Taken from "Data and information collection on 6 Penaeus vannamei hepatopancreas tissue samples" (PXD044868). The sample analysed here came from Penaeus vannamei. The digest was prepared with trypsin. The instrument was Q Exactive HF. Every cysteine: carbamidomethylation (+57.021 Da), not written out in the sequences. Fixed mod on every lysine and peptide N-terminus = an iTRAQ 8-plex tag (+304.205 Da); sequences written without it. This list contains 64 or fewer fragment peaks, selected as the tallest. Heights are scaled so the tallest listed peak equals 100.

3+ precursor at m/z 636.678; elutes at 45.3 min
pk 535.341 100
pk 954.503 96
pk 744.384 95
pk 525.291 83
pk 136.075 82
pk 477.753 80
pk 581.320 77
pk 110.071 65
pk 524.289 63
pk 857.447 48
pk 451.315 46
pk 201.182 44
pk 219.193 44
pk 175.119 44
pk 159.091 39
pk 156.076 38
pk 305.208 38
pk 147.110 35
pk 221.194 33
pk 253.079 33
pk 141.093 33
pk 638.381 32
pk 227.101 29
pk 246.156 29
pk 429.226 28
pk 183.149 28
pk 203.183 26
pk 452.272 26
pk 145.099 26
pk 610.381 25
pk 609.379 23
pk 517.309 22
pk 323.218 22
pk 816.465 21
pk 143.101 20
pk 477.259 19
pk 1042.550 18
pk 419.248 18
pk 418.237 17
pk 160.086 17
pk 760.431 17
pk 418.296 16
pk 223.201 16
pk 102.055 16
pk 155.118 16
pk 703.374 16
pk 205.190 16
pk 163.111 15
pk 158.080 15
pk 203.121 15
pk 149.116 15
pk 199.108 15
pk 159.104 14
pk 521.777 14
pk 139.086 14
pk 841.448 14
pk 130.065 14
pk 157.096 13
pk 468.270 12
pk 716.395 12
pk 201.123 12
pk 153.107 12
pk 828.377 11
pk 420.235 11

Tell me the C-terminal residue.
R, arginine.

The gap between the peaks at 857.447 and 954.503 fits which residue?
Subtraction gives 97.056, which matches the residue mass of proline (P) (97.053).

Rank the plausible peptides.
FEYPIPPNELTQR, probability 99%

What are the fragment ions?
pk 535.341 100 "?"
pk 954.503 96 "y8"
pk 744.384 95 "b3"
pk 525.291 83 "y9-H2O^2"
pk 136.075 82 "imm(Y)"
pk 477.753 80 "y8^2"
pk 581.320 77 "b2"
pk 110.071 65 "?"
pk 524.289 63 "?"
pk 857.447 48 "y7"
pk 451.315 46 "?"
pk 201.182 44 "?"
pk 219.193 44 "?"
pk 175.119 44 "y1"
pk 159.091 39 "?"
pk 156.076 38 "?"
pk 305.208 38 "?"
pk 147.110 35 "?"
pk 221.194 33 "?"
pk 253.079 33 "?"
pk 141.093 33 "?"
pk 638.381 32 "?"
pk 227.101 29 "?"
pk 246.156 29 "?"
pk 429.226 28 "y7^2"
pk 183.149 28 "?"
pk 203.183 26 "?"
pk 452.272 26 "?"
pk 145.099 26 "?"
pk 610.381 25 "?"
pk 609.379 23 "?"
pk 517.309 22 "y4"
pk 323.218 22 "?"
pk 816.465 21 "?"
pk 143.101 20 "?"
pk 477.259 19 "?"
pk 1042.550 18 "?"
pk 419.248 18 "?"
pk 418.237 17 "?"
pk 160.086 17 "?"
pk 760.431 17 "?"
pk 418.296 16 "?"
pk 223.201 16 "?"
pk 102.055 16 "imm(E)"
pk 155.118 16 "?"
pk 703.374 16 "?"
pk 205.190 16 "?"
pk 163.111 15 "?"
pk 158.080 15 "?"
pk 203.121 15 "?"
pk 149.116 15 "?"
pk 199.108 15 "?"
pk 159.104 14 "?"
pk 521.777 14 "?"
pk 139.086 14 "?"
pk 841.448 14 "b4"
pk 130.065 14 "?"
pk 157.096 13 "?"
pk 468.270 12 "?"
pk 716.395 12 "a3"
pk 201.123 12 "?"
pk 153.107 12 "?"
pk 828.377 11 "?"
pk 420.235 11 "?"

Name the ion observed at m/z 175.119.
It is y1 at m/z 175.119: the last residue (R), charge 1+.